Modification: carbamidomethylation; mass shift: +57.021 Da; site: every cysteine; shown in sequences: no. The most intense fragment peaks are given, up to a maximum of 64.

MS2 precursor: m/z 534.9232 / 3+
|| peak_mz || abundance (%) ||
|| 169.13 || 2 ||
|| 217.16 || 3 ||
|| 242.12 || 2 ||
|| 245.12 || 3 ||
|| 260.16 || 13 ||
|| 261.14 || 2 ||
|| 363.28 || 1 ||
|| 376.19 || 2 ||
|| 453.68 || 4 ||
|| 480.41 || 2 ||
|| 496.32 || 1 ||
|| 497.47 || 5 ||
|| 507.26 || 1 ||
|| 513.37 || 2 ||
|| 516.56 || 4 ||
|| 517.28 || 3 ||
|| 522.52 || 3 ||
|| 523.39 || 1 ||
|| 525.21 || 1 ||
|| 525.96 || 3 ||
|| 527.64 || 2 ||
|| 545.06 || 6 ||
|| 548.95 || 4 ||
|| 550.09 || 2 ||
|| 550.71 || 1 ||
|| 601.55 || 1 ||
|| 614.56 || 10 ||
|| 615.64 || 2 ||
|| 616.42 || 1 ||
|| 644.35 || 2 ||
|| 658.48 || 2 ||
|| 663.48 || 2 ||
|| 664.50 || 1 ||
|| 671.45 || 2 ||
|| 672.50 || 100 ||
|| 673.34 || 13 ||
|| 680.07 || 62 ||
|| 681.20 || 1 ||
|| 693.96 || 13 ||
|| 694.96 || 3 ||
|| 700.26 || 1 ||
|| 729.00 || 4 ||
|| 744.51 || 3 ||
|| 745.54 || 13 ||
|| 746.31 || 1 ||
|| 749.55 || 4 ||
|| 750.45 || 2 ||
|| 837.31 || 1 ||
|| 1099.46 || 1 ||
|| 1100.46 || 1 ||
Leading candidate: LMMMHANNREDIK 99%
Modifications: none | Molecular formula: C65H111N21O20S3 | Error: +0.1 ppm | Intensity explained: 69% | Bonds covered: 6 of 12 | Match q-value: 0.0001 | Organism: Chlamydomonas reinhardtii | Residues whose order the peaks leave open: H5-D11
Fragment matches:
217.16 → a2
245.12 → b2
260.16 → y2
453.68 → y11+++
497.47 → y12+++
548.95 → y9++
614.56 → y10++
663.48 → b11-H2O++
672.50 → b11++
680.07 → y11++
729.00 → b12++
745.54 → y12++

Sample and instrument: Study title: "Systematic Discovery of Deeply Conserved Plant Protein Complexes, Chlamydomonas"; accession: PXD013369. Sampled organism(s): Chlamydomonas reinhardtii. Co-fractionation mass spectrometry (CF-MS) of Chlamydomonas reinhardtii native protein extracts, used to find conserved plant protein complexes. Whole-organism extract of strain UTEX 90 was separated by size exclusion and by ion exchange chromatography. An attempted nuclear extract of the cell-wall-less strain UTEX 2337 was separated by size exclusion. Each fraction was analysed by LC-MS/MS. Native lysis (liquid N2 grinding, freeze-thaw, NP40 buffer, sonication) or CelLytic PN nuclear extraction; SEC (BioSep-SEC-s4000) or mixed-bed ion exchange (PolyWAX-PolyWAX-PolyCAT); trypsin digestion (SP3 or in solution); C18 desalting; 75 min topspeed CID LC-MS/MS on Orbitrap Fusion or Fusion Lumos. Sample details: run type: fraction series; material: whole cells; fraction: 50. The proteins had been digested by trypsin. Fragmentation was done with CID. Expect fragment mass errors of up to 0.5 m/z.